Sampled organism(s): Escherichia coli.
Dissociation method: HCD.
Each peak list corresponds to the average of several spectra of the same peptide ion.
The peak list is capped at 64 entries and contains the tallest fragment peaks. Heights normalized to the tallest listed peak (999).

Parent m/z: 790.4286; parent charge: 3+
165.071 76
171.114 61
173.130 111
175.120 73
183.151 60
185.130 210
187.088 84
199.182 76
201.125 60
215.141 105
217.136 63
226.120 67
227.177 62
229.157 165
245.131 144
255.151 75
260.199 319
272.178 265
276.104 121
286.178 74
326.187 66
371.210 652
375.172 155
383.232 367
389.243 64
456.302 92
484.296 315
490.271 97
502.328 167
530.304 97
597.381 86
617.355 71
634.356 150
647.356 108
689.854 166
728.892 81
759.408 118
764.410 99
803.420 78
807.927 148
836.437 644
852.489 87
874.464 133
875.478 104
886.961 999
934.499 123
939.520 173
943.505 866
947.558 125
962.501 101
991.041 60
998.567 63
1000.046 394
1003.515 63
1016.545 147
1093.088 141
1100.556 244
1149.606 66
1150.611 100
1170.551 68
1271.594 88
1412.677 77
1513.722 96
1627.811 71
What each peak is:
m/z 185.130: b2
m/z 199.182: internal-LL-CO
m/z 215.141: internal-LT
m/z 227.177: internal-LL
m/z 260.199: y2
m/z 371.210: b3
m/z 389.243: y3
m/z 456.302: a4
m/z 484.296: b4
m/z 502.328: y4
m/z 597.381: b5
m/z 617.355: y5
m/z 728.892: y13(2+)
m/z 764.410: y14(2+)
m/z 803.420: y7
m/z 807.927: y15(2+)
m/z 836.437: y16(2+)
m/z 874.464: y8
m/z 875.478: y8 M+1
m/z 886.961: y17(2+)
m/z 943.505: y18(2+)
m/z 1000.046: y19(2+)
m/z 1093.088: y20(2+)
m/z 1100.556: y10
Peptide matches:
  ALWLLTGSASRLPEAGEDLELK, probability 0.99
Modified residues: none
Monoisotopic mass: 2368.2638 Da
Explained intensity: 59%